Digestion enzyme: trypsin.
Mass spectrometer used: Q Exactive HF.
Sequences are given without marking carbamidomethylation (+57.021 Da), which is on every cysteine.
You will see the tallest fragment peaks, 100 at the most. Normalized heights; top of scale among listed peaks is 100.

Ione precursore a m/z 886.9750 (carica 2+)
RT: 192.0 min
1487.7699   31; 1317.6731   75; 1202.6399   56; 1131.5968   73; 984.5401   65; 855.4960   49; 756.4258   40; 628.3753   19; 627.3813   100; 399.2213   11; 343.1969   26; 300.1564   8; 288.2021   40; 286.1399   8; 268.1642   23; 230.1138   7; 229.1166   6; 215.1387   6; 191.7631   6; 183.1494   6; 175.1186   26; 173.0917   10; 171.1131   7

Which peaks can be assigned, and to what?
[(175.1186, "y1 +R"), (288.2021, "y2 +L"), (627.3813, "y5 +PLE"), (756.4258, "y6 +E"), (855.4960, "y7 +V"), (984.5401, "y8 +E"), (1131.5968, "y9 +F"), (1202.6399, "y10 +A"), (1317.6731, "y11 +D"), (1487.7699, "y13 +GL"), (173.0917, "b2 +AT"), (343.1969, "b4 +LG"), (268.1642, "b3-H2O"), (171.1131, "LG internal"), (215.1387, "TL internal"), (229.1166, "LD internal"), (286.1399, "GLD internal"), (300.1564, "LDA internal"), (399.2213, "LGLD internal")]

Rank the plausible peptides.
ATLGLDAFEVEPLELR
Confidence: 99%

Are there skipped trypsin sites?
There are none.

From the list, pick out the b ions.
b2 and b4.